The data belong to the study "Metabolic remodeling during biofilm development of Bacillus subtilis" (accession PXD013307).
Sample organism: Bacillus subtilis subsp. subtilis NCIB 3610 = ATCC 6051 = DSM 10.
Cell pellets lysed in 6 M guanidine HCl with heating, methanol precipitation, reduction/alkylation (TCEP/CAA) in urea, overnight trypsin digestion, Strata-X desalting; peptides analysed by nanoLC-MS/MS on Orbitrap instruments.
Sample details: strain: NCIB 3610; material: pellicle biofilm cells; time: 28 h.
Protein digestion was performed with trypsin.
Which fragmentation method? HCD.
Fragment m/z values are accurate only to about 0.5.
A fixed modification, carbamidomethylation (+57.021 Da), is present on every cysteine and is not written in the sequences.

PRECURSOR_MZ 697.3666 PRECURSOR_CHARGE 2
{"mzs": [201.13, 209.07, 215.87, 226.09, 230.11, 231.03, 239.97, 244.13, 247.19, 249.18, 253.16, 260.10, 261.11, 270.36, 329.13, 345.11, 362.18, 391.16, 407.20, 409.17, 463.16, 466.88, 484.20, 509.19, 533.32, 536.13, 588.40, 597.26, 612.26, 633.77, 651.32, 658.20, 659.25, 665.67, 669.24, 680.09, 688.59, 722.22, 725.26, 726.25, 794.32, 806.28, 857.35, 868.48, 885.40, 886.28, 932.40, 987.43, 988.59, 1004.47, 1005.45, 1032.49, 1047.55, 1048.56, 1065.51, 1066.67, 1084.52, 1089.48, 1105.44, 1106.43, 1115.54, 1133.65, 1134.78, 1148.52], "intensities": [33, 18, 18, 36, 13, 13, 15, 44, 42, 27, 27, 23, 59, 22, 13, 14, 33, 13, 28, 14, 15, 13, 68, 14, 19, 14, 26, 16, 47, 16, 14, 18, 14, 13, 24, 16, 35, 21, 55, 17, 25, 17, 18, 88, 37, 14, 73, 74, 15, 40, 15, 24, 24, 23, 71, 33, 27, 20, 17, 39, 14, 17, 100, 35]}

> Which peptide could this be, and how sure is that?
  LRVDQICFTNK: 0.99

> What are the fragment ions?
261.11 = y2; 362.18 = y3; 509.19 = y4; 669.24 = y5; 484.20 = b4; 612.26 = b5; 725.26 = b6; 885.40 = b7; 1032.49 = b8; 1133.65 = b9; 345.11 = y3-NH3; 253.16 = b2-NH3; 1115.54 = b9-H2O; 688.59 = prec-H2O^2; 726.25 = b6 isotope; 886.28 = b7 isotope

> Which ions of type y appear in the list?
y2, y3, y4 and y5.

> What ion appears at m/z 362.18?
Ion: y3. m/z: 362.18. Corresponds to the last 3 residues (TNK), charge 1+.